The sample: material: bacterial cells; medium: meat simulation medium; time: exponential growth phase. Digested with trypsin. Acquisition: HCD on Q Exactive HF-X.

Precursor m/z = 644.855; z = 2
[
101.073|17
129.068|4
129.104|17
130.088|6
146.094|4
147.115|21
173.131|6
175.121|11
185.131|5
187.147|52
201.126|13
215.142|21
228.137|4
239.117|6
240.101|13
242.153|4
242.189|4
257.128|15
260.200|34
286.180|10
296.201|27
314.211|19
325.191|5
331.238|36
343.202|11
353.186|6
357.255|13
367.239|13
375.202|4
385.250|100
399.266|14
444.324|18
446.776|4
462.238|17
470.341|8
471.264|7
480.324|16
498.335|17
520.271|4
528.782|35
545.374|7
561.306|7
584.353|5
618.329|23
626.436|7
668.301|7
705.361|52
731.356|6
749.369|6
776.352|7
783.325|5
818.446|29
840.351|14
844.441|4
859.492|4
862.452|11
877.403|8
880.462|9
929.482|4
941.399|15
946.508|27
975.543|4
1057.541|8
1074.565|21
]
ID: TIQQLSGVSAER
Assignment confidence: confident
PTMs: none
Elemental formula: C53H93N17O20
Theoretical neutral mass: 1287.6783 Da
Share of listed intensity explained: 39%
Bonds covered: 9 of 11
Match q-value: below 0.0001
Precursor neutral mass: 1287.695 Da
Residues the ladder does not order: T1-I2, A10-E11
Assigned peaks:
| m/z | ion |
|---|---|
| 175.121 | y1 |
| 375.202 | y3 |
| 462.238 | y4 |
| 561.306 | y5 |
| 618.329 | y6 |
| 705.361 | y7 |
| 353.186 | y7^2 |
| 818.446 | y8 |
| 946.508 | y9 |
| 1074.565 | y10 |
| 215.142 | b2 |
| 343.202 | b3 |
| 471.264 | b4 |
| 584.353 | b5 |
| 929.482 | y9-NH3 |
| 1057.541 | y10-NH3 |
| 528.782 | y10-H2O^2 |
| 325.191 | b3-H2O |
| 187.147 | a2 |
| 101.073 | imm(Q) |
Probable co-eluting peptide: EQGIHTTLITGDSEM[+15.9949]TGK/3 at m/z 645.32, with y1 147.115, y6 668.301, y7 783.325, y8 840.351, b8 880.462, y9 941.399